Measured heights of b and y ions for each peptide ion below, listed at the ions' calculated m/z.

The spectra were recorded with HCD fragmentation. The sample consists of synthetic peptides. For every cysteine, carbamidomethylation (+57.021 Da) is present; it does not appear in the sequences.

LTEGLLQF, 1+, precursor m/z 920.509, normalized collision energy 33
166.086 9 y1
215.139 9 b2
294.145 28 y2
401.203 47 b4
407.229 29 y3
514.287 100 b5
627.371 62 b6
706.377 23 y6
755.430 65 b7

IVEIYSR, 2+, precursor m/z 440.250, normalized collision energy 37
175.119 32 y1
213.160 22 b2
262.151 12 y2
342.202 8 b3
425.214 25 y3
538.298 46 y4
667.341 100 y5
766.409 34 y6

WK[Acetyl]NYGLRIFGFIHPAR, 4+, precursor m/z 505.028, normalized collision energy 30
172.108 6 y3++
175.119 12 y1
240.638 21 y4++
246.156 2 y2
297.180 2 y5++
343.209 100 y3
357.192 12 b2
370.714 1 y6++
399.224 2 y7++
461.938 5 y12+++
471.235 2 b3
480.268 38 y4
480.756 1 b7++
516.293 13 y13+++
554.307 47 y14+++
593.352 7 y5
607.351 4 y10++
611.009 52 y15+++
639.343 8 b10++
663.893 2 y11++
692.404 29 y12++
712.877 9 b11++
769.419 2 b12++
773.936 22 y13++
797.442 7 y7
830.957 15 y14++
1424.747 2 b11

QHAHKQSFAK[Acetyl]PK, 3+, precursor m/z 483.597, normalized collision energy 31
147.113 12 y1
244.166 100 y2
266.125 9 b2
301.662 16 b5++
316.692 4 y5++
337.162 5 b3
414.271 29 y3
474.221 16 b4
485.308 49 y4
488.285 29 y8++
518.260 9 b9++
556.814 29 y9++
592.333 36 y10++
602.316 4 b5
603.312 4 b10++
632.377 32 y5
660.862 9 y11++
719.409 86 y6
847.467 31 y7
975.562 12 y8
1035.512 13 b9

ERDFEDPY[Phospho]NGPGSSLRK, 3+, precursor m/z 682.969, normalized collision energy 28
147.113 4 y1
303.214 4 y2
372.722 23 y7++
396.662 2 b6++
401.178 2 b3
401.233 20 y8++
416.298 1 y3
445.188 4 b7++
458.254 9 y9++
503.330 5 y4
566.703 5 b8++
590.362 5 y5
628.295 89 y11++
647.383 10 y6
652.235 10 b10++
677.289 96 b5
685.809 5 y12++
744.436 25 y7
792.316 100 b6
801.458 18 y8
889.369 2 b7
915.501 13 y9
1132.398 6 b8
1246.441 2 b9
1303.463 7 b10

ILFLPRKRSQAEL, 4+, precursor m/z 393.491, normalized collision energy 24
132.102 100 y1
227.175 84 b2
374.244 6 b3
437.607 6 b11+++
448.930 22 y11+++
480.621 59 b12+++
486.624 31 y12+++
542.815 66 y9++
599.357 44 y10++
655.906 6 b11++
672.891 16 y11++

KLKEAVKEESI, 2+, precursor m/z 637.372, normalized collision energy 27
219.134 35 y2
242.186 21 b2
370.281 19 b3
499.324 10 b4
516.782 71 y9++
528.308 93 b9++
570.361 10 b5
571.824 100 b10++
573.324 29 y10++
605.314 44 y5
669.429 52 b6
704.383 19 y6
775.420 33 y7
797.524 23 b7
904.462 45 y8
926.567 16 b8
1032.557 88 y9
1055.609 17 b9
1145.641 40 y10